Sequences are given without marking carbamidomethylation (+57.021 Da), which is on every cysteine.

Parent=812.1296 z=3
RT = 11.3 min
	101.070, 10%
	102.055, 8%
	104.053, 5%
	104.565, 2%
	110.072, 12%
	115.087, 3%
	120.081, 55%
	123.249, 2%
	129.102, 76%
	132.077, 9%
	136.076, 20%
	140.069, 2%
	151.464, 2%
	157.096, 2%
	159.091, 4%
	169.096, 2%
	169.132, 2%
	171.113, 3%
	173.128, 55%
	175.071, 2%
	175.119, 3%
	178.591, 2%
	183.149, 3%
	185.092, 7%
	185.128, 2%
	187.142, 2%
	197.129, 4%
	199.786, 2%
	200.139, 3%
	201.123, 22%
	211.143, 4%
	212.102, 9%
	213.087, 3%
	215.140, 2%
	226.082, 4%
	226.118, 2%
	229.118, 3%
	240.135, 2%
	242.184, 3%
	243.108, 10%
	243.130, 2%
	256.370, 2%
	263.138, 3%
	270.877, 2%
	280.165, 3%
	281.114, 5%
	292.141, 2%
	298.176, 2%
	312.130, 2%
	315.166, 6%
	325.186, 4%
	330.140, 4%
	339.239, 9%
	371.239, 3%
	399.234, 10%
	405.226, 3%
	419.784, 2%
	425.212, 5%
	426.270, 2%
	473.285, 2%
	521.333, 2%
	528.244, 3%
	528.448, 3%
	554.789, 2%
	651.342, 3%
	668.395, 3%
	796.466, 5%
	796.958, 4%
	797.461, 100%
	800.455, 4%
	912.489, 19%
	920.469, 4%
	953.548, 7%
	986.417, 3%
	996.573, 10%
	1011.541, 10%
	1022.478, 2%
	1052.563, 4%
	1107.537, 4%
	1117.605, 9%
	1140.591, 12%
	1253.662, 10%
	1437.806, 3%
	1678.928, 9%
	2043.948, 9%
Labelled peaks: y_1 175.119; y_4 473.285; y_7 797.461; y_7²⁺ 399.234; y_8 912.489; y_9 1011.541; y_10 1140.591; y_11 1253.662; y_14²⁺ 796.466; y_15 1678.928; y_18²⁺ 996.573; b_2 201.123; b_3 315.166; b_4-H2O 425.212; a_2 173.128; internal-SP-CO 157.096; internal-AV 171.113; internal-PL-CO 183.149; internal-SP 185.092; internal-PL 211.143; internal-PN 212.102; internal-DP 213.087; internal-EV 229.118; internal-LK 242.184; internal-NQ 243.108; internal-LSP-H2O 280.165; internal-LSP 298.176; internal-NQS-H2O 312.130; internal-PNI 325.186; internal-NQS 330.140; internal-PLK 339.239; internal-SPLK 426.270; immonium Q 101.070; immonium E 102.055
Peptide: TVNQSLLSPLKLEVDPNIQAVR - high
Calculated mass: 2433.3591 Da
Bonds covered: 12 of 21
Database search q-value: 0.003
Protein: Keratin, type II cytoskeletal 8 (Krt8, P11679)
Location: 73-94
Organism: Mus musculus
Precursor neutral mass: 2433.367 Da

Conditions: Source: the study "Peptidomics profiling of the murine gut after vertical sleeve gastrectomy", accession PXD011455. Derived from Mus musculus. The sample: extract: 80% acetonitrile supernatant, HLB solid phase extraction, reduced and alkylated peptides. These peptides were analyzed without prior protease digestion. Instrument of acquisition: Q Exactive.